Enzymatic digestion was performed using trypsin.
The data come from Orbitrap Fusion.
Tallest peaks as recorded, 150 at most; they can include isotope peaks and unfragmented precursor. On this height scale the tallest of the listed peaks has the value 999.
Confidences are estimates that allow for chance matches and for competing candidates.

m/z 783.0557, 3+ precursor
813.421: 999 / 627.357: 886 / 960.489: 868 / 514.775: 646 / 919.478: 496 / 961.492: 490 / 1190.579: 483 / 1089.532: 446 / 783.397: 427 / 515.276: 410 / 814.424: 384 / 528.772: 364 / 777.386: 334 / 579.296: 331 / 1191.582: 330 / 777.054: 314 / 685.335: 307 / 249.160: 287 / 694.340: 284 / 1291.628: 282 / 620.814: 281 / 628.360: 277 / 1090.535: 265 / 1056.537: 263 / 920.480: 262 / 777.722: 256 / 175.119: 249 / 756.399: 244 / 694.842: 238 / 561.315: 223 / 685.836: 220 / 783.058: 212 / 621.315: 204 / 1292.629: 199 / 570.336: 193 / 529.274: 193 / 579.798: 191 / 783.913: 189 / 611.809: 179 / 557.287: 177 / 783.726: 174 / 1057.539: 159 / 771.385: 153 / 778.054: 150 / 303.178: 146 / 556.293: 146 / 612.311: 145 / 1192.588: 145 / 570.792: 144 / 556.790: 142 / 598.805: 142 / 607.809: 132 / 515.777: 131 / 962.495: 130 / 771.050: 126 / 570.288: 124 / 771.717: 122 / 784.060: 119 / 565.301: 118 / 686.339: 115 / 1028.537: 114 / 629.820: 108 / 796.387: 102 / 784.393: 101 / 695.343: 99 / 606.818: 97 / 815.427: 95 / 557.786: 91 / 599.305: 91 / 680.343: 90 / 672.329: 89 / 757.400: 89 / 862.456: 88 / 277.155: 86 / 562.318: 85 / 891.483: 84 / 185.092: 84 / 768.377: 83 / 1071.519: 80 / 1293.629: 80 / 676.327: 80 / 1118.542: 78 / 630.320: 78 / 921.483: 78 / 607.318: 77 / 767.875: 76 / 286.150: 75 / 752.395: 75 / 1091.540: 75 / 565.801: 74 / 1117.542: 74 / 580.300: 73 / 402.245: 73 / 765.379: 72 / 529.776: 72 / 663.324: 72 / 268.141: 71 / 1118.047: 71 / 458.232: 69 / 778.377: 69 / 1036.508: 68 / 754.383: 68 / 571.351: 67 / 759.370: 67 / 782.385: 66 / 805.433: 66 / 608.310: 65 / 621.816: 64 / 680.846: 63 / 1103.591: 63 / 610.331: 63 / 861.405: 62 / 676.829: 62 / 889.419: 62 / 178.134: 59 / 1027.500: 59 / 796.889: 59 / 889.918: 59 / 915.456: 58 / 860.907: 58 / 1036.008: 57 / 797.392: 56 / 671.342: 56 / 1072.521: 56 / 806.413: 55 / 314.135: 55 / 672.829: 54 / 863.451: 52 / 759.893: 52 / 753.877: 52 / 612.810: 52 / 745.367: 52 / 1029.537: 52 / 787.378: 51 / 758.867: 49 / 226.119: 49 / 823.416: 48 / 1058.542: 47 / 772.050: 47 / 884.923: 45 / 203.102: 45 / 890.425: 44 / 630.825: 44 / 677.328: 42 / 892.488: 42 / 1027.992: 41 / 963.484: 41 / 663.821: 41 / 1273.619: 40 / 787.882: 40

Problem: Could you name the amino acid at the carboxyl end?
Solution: Arginine, R.

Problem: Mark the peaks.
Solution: 175.12 (y1), 185.09 (int. TT-H2O), 203.10 (int. TT), 226.12 (int. GPA), 249.16 (a2), 277.16 (b2), 286.15 (y2-NH3), 303.18 (y2), 402.25 (y3), 528.77 (b9++), 529.27 (b9++ 13C), 529.78 (b9++ 13C2), 561.32 (b4), 562.32 (b4 13C), 570.29 (b10-H2O++), 570.34 (y5), 570.79 (b10-H2O++ 13C), 579.30 (b10++), 579.80 (b10++ 13C), 580.30 (b10++ 13C2), 610.33 (y6-NH3), 620.81 (b11-H2O++), 621.32 (b11-H2O++ 13C), 621.82 (b11-H2O++ 13C2), 627.36 (y6), 628.36 (y6 13C), 629.82 (b11++), 630.32 (b11++ 13C), 630.83 (b11++ 13C2), 685.34 (b12-H2O++), 685.84 (b12-H2O++ 13C), 686.34 (b12-H2O++ 13C2), 694.34 (b12++), 694.84 (b12++ 13C), 695.34 (b12++ 13C2), 745.37 (y20+++), 756.40 (y7), 757.40 (y7 13C), 758.87 (b13-H2O++), 759.37 (b13-H2O++ 13C), 767.88 (b13++), 768.38 (b13++ 13C), 777.05 (precursor-H2O+++), 777.39 (precursor-H2O+++ 13C), 777.72 (precursor-H2O+++ 13C2), 778.05 (precursor-H2O+++ 13C3), 783.06 (precursor+++), 783.40 (precursor+++ 13C), 783.73 (precursor+++ 13C2), 784.06 (precursor+++ 13C3), 787.38 (b14-H2O++), 787.88 (b14-H2O++ 13C), 796.39 (b14++), 796.89 (b14++ 13C), 797.39 (b14++ 13C2), 805.43 (b6), 813.42 (y8), 814.42 (y8 13C), 815.43 (y8 13C2), 860.91 (b15++), 861.41 (b15++ 13C), 862.46 (b7), 884.92 (y17-H2O++), 889.42 (b16++), 889.92 (b16++ 13C), 890.43 (b16++ 13C2), 891.48 (a8), 892.49 (a8 13C), 919.48 (b8), 920.48 (b8 13C), 921.48 (b8 13C2), 960.49 (y9), 961.49 (y9 13C), 962.50 (y9 13C2), 1027.50 (y19-NH3++), 1028.54 (a9), 1029.54 (a9 13C), 1036.01 (y19++), 1036.51 (y19++ 13C), 1056.54 (b9), 1057.54 (b9 13C), 1058.54 (b9 13C2), 1071.52 (y10-H2O), 1072.52 (y10-H2O 13C), 1089.53 (y10), 1090.54 (y10 13C), 1091.54 (y10 13C2), 1117.54 (y20++), 1118.05 (y20++ 13C), 1118.54 (y20++ 13C2), 1190.58 (y11), 1191.58 (y11 13C), 1192.59 (y11 13C2), 1273.62 (y12-H2O), 1291.63 (y12), 1292.63 (y12 13C), 1293.63 (y12 13C2)

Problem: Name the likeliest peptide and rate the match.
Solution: IYQRPFGGHTTEFGEGPAVQR, probability 99%